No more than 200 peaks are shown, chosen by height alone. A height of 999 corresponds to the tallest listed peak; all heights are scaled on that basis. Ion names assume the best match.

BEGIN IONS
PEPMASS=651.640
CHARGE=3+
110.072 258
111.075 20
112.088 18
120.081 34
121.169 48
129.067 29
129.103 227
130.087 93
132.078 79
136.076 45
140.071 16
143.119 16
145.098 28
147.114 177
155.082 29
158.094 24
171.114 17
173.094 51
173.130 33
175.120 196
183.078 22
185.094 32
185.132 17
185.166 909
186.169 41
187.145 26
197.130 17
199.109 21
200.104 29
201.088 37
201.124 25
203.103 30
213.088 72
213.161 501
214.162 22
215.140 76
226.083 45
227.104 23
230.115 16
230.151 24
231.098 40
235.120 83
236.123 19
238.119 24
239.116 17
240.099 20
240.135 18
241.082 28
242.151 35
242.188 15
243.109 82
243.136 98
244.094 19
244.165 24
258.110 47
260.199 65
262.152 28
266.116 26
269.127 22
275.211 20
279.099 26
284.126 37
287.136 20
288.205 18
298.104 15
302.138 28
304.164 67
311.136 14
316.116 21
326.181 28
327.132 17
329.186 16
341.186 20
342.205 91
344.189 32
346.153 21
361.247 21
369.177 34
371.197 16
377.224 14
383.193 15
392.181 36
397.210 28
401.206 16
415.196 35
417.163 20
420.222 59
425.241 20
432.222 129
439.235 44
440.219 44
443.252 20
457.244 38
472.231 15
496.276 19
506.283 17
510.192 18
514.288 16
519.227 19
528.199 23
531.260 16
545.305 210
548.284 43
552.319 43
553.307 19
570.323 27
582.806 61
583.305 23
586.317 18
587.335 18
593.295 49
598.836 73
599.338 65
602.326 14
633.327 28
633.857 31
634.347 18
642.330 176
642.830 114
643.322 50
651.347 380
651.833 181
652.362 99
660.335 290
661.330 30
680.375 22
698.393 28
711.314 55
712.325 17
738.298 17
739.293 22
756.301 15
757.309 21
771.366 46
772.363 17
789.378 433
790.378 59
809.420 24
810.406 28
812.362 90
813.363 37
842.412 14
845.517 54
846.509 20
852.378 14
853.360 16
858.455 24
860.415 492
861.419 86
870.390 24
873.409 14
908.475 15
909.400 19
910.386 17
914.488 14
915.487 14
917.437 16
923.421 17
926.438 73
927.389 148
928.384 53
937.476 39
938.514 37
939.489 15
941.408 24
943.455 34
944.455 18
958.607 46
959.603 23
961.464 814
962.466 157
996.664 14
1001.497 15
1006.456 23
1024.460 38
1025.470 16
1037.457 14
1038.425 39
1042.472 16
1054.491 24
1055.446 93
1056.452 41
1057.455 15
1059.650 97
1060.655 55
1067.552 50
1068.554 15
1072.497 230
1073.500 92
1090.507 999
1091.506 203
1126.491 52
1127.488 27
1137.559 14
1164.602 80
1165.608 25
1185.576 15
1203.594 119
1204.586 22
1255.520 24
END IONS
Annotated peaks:
mz,ion
175.120,y1 +R
262.152,y2 +S
420.222,y4 +GT
548.284,y5 +Q
711.314,y6 +M[+31.9898]
812.362,y7 +T
927.389,y8 +D
1055.446,y9 +Q
1126.491,y10 +A
1255.520,y11 +E
287.136,b3 +QGT
457.244,b5 +VA
570.323,b6 +L
698.393,b7 +Q
531.260,y5-NH3
1038.425,y9-NH3
519.227,y9-H2O++
269.127,b3-H2O
369.177,b4-NH3
439.235,b5-H2O
440.219,b5-NH3
552.319,b6-H2O
553.307,b6-NH3
680.375,b7-H2O
809.420,b8-H2O
810.406,b8-NH3
158.094,a2
112.088,immonium R-NH3
813.363,y7 M+1
928.384,y8 M+1
1056.452,y9 M+1
1057.455,y9 M+2
1127.488,y10 M+1
Best hit: QGTVALQEAQDTM[+31.9898]QGTSR (tentative)
Measured neutral mass: 1951.898 Da

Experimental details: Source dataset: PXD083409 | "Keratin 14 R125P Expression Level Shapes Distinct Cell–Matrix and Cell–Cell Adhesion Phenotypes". Organism of origin: Homo sapiens. Sample conditions: material: integrin adhesion complexes from keratinocytes; time: 72 h culture; extract: DTBP-crosslinked integrin adhesion complex isolation, in-gel trypsin digestion. Protein digestion was performed with trypsin. Instrument: Q Exactive HF.